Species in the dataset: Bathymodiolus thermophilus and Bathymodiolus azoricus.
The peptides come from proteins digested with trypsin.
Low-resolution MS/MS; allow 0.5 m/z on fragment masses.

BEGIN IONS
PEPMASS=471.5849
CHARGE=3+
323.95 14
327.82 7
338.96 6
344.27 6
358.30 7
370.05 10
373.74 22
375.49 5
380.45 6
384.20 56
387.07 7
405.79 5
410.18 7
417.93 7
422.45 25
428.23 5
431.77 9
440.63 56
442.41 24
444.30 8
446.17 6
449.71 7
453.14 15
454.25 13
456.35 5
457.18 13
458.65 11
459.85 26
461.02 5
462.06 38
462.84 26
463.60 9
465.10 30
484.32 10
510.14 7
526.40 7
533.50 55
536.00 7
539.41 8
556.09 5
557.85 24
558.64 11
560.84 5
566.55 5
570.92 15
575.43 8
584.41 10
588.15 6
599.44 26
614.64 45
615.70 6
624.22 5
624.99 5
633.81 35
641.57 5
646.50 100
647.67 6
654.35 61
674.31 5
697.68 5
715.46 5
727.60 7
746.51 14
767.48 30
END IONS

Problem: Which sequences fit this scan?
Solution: HTDANDLISSLVK, probability 0.99

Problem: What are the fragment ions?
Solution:
323.95 y6++
384.20 b7++
440.63 b8++
484.32 b9++
533.50 y5+
539.41 b5+
575.43 b11-H2O++
584.41 b11++
633.81 b12++
646.50 y6+
647.67 y6+ isotope
654.35 b6+
767.48 b7+

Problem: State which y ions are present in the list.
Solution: y5 and y6.